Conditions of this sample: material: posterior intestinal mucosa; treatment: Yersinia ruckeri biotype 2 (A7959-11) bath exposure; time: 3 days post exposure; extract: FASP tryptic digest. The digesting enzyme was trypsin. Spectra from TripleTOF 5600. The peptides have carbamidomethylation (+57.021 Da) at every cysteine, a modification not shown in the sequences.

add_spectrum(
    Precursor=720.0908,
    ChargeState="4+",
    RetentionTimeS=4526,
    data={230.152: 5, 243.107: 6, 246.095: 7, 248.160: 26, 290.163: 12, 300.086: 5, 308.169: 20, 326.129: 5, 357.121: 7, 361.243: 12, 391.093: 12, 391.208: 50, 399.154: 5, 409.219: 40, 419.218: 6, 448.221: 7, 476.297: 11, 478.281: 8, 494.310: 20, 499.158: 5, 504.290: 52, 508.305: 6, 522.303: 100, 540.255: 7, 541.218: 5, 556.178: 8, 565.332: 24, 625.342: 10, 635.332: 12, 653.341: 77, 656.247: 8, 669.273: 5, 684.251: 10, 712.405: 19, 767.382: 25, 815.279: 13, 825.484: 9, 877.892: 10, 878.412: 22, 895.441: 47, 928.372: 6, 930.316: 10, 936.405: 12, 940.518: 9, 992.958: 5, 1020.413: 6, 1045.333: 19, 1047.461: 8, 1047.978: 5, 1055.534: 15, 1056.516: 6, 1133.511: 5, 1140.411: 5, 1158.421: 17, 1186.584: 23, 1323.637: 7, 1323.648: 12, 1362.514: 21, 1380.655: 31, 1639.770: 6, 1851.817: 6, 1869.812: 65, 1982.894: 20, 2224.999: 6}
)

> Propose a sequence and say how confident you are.
HGITIMNQIDDCVGHMDDLFGFLTK, secure

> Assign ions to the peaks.
522.303	b5
653.341	b6
1869.812	y16
504.290	b5-H2O
391.208	b4-H2O
895.441	b8
409.219	b4
1380.655	y12
248.160	y2
767.382	b7
565.332	y5
1186.584	y10
878.412	b8-NH3
1982.894	y17
308.169	b3
494.310	a5
712.405	y6
1055.534	y9
635.332	b6-H2O
361.243	y3
290.163	b3-H2O
391.093	internal DDC
625.342	a6
877.892	y15++
825.484	y7
940.518	y8
1047.461	y18-NH3++
448.221	b8++
1323.637	y11
2224.999	y19
508.305	y4
1851.817	y16-H2O
1639.770	y14
243.107	internal NQ
230.152	y2-H2O
326.129	internal GHM
499.158	internal HMDD

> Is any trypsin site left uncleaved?
No, none.

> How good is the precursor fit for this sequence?
The computed m/z is 720.0897; the error is therefore +1.6 ppm.